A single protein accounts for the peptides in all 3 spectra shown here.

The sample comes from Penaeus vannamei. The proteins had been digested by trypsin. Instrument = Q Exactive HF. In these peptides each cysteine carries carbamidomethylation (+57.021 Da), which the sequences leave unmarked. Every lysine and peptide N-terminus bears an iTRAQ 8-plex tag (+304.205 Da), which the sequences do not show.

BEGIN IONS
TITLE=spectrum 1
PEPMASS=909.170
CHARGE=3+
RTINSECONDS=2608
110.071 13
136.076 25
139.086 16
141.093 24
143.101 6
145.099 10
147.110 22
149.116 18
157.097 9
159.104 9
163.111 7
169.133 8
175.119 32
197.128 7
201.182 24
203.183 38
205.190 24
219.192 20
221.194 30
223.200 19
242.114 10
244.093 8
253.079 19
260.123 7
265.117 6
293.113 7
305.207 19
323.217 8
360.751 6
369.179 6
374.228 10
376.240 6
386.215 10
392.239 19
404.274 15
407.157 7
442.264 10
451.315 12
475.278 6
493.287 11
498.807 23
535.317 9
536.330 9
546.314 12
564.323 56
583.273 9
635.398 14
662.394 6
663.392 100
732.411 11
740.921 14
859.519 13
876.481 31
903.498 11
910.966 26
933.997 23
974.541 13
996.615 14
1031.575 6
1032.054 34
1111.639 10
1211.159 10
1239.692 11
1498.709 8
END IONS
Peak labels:
157.097 int. GV
169.133 int. VP-CO
175.119 y1
197.128 int. VP
244.093 int. DQ
360.751 y3^2+
392.239 b1
475.278 b2-H2O
493.287 b2
498.807 y5^2+
536.330 a3
546.314 b3-H2O
564.323 b3
583.273 int. PVN(deam)GVD
635.398 a4
663.392 b4
732.411 y9-NH3^2+
740.921 y9^2+
859.519 b6
876.481 y12^2+
903.498 p-NH3^3+
933.997 y13^2+
974.541 b7
996.615 y5
1031.575 b8
1032.054 y15^2+
1111.639 y6
1239.692 y7
Match: STAVPVN(deam)GVDQLQDFELKR - 99%

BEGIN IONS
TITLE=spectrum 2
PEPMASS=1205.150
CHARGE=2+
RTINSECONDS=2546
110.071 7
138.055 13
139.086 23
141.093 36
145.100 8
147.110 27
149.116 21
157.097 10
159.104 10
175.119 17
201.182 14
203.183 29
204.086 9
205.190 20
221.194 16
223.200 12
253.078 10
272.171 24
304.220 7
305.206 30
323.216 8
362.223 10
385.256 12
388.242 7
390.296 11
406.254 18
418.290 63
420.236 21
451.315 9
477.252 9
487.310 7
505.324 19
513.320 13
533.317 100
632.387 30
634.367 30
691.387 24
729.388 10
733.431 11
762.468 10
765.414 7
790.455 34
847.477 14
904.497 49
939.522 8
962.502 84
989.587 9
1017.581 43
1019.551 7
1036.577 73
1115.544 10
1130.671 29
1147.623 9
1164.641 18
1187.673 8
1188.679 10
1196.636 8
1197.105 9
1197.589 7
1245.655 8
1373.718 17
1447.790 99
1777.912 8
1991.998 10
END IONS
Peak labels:
175.119 y1
272.171 y2
385.256 y3
390.296 a1
418.290 b1
505.324 a2
513.320 y4
533.317 b2
632.387 b3
729.388 y6
733.431 b4
847.477 b5
939.522 y8
962.502 b6
1019.551 y9-NH3
1036.577 y9
1147.623 y10-NH3
1164.641 y10
1196.636 p-NH3^2+
1245.655 b9
1373.718 b10
1447.790 y13
1777.912 y16
1991.998 y18
Match: IDVTNDPSVQPPISEQIPR - 99%

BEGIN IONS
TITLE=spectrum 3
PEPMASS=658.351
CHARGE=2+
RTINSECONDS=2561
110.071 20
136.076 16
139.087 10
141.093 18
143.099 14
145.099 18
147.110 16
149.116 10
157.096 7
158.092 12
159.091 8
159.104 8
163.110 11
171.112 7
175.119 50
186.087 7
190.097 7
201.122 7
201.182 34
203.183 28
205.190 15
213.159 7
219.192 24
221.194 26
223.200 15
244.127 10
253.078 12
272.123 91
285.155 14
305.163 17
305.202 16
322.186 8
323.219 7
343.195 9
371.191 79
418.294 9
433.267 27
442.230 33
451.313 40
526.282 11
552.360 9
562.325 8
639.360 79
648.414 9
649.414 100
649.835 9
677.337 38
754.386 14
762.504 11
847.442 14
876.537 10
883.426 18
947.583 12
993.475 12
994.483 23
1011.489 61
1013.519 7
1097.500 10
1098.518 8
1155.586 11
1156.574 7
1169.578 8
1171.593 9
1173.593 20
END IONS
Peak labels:
158.092 y1-NH3
175.119 y1
305.163 y2-NH3
322.186 y2
433.267 b1
526.282 y4
639.360 y5
649.835 p-NH3^2+
677.337 b3
754.386 y6
847.442 b5
883.426 y7
Match: QEDLGFFR - 99%

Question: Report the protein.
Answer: Putative cadherin-23-like (C7M84_004532, A0A3R7QF57).

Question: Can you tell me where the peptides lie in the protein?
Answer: QEDLGFFR (40-47), STAVPVNGVDQLQDFELKR (170-188), IDVTNDPSVQPPISEQIPR (333-351).

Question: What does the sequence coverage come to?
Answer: 8% coverage, from 46 of 549 residues.